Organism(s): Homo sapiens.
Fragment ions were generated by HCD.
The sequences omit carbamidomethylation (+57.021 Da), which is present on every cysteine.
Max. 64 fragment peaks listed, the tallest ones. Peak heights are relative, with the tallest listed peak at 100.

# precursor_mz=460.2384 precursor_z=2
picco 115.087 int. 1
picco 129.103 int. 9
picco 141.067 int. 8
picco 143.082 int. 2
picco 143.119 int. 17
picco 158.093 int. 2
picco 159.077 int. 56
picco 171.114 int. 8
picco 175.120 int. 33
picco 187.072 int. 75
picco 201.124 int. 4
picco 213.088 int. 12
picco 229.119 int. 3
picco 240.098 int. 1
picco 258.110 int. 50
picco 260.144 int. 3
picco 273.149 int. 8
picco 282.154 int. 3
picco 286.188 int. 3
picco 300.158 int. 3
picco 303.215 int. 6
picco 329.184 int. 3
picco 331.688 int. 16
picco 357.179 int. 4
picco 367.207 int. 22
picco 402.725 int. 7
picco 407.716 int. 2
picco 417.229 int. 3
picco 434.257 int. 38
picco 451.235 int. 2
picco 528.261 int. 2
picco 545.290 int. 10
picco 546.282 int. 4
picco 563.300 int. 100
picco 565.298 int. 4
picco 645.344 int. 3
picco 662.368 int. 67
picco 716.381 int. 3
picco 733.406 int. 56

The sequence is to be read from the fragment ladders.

For precursor m/z 460.2384 and charge 2+: neutral mass 918.462 Da.

From the C-terminus, the y series, with water plus one proton (19.018) as its origin:
y1 175.120: +156.102 = R
y2 303.215: +128.095 = K
y3 434.257: +131.042 = M
y4 563.300: +129.043 = E
y5 662.368: +99.068 = V
y6 733.406: +71.038 = A
The gap from the last y ion to the whole peptide (MH+) is 186.06, which corresponds to a gap that could be W, or A + D, or E + G

b-ion series, N-terminus onward, starting at 1.007 (a proton):
b 187.072: +186.065 = a gap that could be W, or A + D, or E + G
b 258.110: +71.038 = A
b 357.179: +99.069 = V

So far the sequence reads <gap 186.065>AVEMKR, with masses in place of the unread parts.

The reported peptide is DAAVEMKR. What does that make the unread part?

DA weighs 186.064, for the gap of 186.065.
Peptide mass: 918.459 Da (calculated).

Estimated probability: 99%
Ion assignments: y1 = 175.120, y2 = 303.215, y3 = 434.257, y4 = 563.300, y4++ = 282.154, y5 = 662.368, y5++ = 331.688, y6 = 733.406, y6++ = 367.207, y7++ = 402.725, b2 = 187.072, b3 = 258.110, b4 = 357.179, y1-NH3 = 158.093, y2-NH3 = 286.188, y3-NH3 = 417.229, y4-H2O = 545.290, y4-H2O++ = 273.149, y5-NH3 = 645.344, y6-NH3 = 716.381, b3-H2O = 240.098, a2 = 159.077, a4 = 329.184, p-H2O++ = 451.235, internal-AA-CO = 115.087, internal-AA = 143.082, internal-AV-CO = 143.119, internal-AV = 171.114, internal-VE-CO = 201.124, internal-VE = 229.119, internal-MK = 260.144, internal-AVE = 300.158